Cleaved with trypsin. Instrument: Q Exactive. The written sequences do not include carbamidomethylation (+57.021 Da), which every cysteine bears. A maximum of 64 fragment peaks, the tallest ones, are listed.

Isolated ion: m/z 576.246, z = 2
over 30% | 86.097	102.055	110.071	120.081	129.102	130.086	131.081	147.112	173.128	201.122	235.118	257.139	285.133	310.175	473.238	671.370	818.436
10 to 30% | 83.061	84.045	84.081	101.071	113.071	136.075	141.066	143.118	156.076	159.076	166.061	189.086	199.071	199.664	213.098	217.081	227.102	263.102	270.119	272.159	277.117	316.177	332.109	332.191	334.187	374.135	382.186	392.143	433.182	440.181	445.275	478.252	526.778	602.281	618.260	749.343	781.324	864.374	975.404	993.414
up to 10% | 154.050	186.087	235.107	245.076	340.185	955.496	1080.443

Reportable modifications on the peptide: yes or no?
No, nothing to report.

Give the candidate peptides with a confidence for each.
ASEDFEYYK
Match probability: 99%

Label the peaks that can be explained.
147.112 (y(1)), 310.175 (y(2)), 473.238 (y(3)), 602.281 (y(4)), 749.343 (y(5)), 864.374 (y(6)), 993.414 (y(7)), 1080.443 (y(8)), 159.076 (b(2)), 129.102 (y(1)-18), 130.086 (y(1)-17), 975.404 (y(7)-18), 141.066 (b(2)-18), 131.081 (a(2)), 332.109 (int. SED), 374.135 (int. EDF-18), 392.143 (int. EDF), 440.181 (int. FEY), 84.045 (immonium E-18), 84.081 (immonium K-17), 102.055 (immonium E), 120.081 (immonium F), 136.075 (immonium Y)